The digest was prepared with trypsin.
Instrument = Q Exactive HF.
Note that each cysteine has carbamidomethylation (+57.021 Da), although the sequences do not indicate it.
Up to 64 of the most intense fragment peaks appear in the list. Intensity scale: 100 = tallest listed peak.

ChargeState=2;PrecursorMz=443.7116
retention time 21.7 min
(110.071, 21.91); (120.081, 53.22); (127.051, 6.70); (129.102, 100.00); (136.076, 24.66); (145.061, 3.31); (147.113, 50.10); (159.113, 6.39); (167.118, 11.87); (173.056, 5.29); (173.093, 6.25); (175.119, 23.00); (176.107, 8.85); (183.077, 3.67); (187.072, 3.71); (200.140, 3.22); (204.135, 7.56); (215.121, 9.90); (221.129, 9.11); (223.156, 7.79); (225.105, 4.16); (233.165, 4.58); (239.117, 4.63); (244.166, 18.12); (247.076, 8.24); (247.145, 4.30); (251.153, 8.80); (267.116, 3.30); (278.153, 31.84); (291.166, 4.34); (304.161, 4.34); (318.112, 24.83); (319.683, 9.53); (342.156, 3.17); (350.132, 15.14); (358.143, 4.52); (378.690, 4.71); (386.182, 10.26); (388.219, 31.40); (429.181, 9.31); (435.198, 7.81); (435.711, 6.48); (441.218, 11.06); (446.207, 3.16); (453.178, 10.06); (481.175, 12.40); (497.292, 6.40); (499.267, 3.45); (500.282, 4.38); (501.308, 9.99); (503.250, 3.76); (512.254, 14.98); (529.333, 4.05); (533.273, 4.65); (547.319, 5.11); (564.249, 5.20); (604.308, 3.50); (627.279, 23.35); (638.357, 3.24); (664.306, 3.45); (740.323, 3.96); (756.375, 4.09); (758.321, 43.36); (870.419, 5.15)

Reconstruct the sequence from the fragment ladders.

The precursor ion at m/z 443.7116 carries charge 2+, so its neutral mass is 885.409 Da.

Take water plus a proton (19.018) as the start and read the y series from the C-terminus:
y1 147.113: +128.095 = K
y2 278.153: +131.040 = M
y3 441.218: +163.065 = Y
y4 512.254: +71.036 = A
y5 627.279: +115.025 = D
y6 758.321: +131.042 = M
From: last y ion; to: whole peptide (MH+); difference: 128.09 = K

The matching sequence is KMDAYMK, which has a calculated mass of 885.409 Da.

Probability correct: 99%
Peak labels: y1-H2O (129.102) | y1 (147.113) | y6 (758.321) | y2 (278.153) | int MDA (318.112) | imm(Y) (136.076) | y5 (627.279) | int DAY (350.132) | y4 (512.254) | int MDAY (481.175) | y3 (441.218) | b4-NH3 (429.181) | prec-NH3 2+ (435.198) | b3-NH3 (358.143) | b4 (446.207)
Apparently also in the isolation window: FTHIPSGK [z=2] - y2 (204.135) | y3 (291.166) | b3 (386.182) | y4 (388.219) | b4 (499.267)